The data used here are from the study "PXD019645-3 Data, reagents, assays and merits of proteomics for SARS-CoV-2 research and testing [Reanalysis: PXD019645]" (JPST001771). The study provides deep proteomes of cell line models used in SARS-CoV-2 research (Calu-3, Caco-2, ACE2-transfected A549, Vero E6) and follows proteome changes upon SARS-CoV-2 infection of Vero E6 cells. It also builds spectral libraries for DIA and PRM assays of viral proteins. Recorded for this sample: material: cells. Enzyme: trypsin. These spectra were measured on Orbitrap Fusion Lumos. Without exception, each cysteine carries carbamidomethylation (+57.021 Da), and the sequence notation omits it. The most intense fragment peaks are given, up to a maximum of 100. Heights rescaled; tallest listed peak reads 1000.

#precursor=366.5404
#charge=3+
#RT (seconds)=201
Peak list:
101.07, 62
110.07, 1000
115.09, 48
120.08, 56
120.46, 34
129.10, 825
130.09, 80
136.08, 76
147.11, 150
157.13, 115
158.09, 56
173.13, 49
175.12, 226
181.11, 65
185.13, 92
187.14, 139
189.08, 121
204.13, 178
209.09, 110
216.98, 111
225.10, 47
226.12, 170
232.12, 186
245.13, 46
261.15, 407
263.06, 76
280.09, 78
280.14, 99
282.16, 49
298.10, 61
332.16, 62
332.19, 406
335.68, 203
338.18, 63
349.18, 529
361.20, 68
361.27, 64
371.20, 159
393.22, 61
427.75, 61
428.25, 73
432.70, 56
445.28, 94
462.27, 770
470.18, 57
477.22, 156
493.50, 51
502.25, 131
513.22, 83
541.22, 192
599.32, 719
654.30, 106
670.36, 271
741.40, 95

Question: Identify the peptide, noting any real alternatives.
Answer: {"DKLAAHLSSR": "probable"}

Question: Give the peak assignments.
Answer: 110.07 -> imm(H); 157.13 -> internal-LA-28; 158.09 -> y(1)-17; 175.12 -> y(1); 185.13 -> internal-LA; 226.12 -> b(2)-18; 245.13 -> y(2)-17; 280.14 -> internal-AAH; 332.16 -> y(3)-17; 335.68 -> y(6)(2+); 338.18 -> internal-HLS; 349.18 -> y(3); 371.20 -> y(7)(2+); 393.22 -> internal-LAAH; 427.75 -> y(8)(2+); 428.25 -> b(4); 462.27 -> y(4); 599.32 -> y(5); 670.36 -> y(6); 741.40 -> y(7)

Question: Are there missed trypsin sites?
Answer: Number missed: 1, directly after K2.

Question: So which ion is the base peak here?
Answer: The annotation at m/z 110.07 is imm(H), which stands for the immonium ion of histidine.